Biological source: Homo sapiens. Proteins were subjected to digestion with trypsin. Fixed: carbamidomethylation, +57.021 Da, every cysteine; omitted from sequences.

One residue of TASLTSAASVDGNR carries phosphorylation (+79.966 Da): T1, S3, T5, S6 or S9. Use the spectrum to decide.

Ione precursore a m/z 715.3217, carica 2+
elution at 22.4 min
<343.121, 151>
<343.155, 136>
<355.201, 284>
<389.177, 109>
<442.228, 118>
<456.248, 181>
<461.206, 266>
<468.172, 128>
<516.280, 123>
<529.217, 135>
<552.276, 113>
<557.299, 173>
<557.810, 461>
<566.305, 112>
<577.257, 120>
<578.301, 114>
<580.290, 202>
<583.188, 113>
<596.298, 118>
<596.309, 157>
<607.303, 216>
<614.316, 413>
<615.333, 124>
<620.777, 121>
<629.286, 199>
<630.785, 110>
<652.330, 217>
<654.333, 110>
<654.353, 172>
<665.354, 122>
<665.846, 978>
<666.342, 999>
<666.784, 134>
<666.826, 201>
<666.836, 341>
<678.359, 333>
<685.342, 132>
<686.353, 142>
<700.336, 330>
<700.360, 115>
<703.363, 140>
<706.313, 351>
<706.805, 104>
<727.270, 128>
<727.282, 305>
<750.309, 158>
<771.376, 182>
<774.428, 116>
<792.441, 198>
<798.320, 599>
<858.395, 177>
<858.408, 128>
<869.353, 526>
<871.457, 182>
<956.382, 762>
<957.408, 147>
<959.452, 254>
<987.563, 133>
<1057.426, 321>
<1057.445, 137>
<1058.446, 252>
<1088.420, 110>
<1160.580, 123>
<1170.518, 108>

y6 at 727.282, y7 at 798.320 and y8 at 869.353: consistent with S9, not with S6. Putting the modification on S9 matches y7 at 798.320, y8 at 869.353 and y9 at 956.382; putting it on T5 does not. Ion(s) y7 at 798.320, y8 at 869.353 and y9 at 956.382: match for S9, no match for S3. The site is S9: TASLTSAAS[+79.9663]VDGNR.

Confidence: secure
Explained peaks:
b4-H2O 355.20
b5-H2O 456.25
y4 461.21
y10²⁺ 529.22
y11-NH3²⁺ 577.26
y12-H3PO4²⁺ 580.29
b7-H2O 614.32
y12²⁺ 629.29
p-H3PO4²⁺ 666.34
b8-H2O 685.34
y7-H3PO4 700.34
b8 703.36
p-H2O²⁺ 706.31
p-NH3²⁺ 706.81
y6 727.28
y8-H3PO4 771.38
y7 798.32
y9-H3PO4 858.41
y8 869.35
b10-H3PO4 871.46
y9 956.38
y10-H3PO4 959.45
y10 1057.43
y11 1170.52